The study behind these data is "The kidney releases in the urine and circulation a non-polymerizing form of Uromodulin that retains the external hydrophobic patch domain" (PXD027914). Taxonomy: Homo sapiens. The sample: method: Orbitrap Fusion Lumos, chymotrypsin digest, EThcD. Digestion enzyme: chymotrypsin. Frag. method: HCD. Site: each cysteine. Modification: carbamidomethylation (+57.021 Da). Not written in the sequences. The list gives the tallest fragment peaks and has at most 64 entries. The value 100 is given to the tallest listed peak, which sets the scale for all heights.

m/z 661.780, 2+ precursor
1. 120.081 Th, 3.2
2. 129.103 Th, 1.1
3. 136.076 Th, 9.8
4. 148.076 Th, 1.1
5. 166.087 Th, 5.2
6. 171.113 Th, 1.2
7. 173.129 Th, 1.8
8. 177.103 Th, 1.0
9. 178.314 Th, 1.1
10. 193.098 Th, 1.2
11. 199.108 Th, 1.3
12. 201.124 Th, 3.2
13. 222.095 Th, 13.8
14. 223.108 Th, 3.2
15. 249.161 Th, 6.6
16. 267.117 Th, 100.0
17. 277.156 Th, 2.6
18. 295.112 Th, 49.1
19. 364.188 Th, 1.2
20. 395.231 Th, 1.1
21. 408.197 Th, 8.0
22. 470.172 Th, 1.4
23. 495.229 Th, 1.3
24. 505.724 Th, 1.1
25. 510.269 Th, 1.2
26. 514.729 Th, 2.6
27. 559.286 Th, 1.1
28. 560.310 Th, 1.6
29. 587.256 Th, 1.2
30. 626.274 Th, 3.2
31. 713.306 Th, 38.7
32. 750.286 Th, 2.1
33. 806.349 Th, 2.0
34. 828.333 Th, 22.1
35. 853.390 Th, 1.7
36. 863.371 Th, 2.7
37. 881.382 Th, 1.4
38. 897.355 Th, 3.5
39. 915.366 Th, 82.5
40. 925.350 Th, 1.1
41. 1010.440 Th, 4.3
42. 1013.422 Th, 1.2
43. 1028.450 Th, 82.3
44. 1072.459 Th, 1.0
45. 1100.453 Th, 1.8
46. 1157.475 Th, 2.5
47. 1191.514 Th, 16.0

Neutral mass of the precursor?
Mass (neutral) 1321.545 Da, computed as (m/z − 1.00728) × 2.

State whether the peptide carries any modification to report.
No reportable modification.

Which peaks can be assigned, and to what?
* 267.117 = a2
* 915.366 = y8
* 1028.450 = y9
* 295.112 = b2
* 713.306 = y6
* 828.333 = y7
* 1191.514 = y10
* 136.076 = imm Y
* 408.197 = b3
* 249.161 = int YL-28
* 166.087 = y1
* 1010.440 = y9-18
* 897.355 = y8-18
* 201.124 = int LS
* 626.274 = y5
* 223.108 = y2
* 120.081 = imm F
* 514.729 = y9^2
* 277.156 = int YL
* 1157.475 = b10
* 173.129 = int LS-28
* 1100.453 = b9
* 853.390 = b7
* 470.172 = y4
* 495.229 = b4
* 1013.422 = b8
* 364.188 = int YLS
* 587.256 = y10-18^2
* 505.724 = y9-18^2
* 148.076 = y1-18
* 1072.459 = a9

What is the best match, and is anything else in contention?
MYLSDSRCSGF
Assignment confidence: 99%

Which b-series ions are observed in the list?
b2, b3, b4, b7, b8, b9 and b10.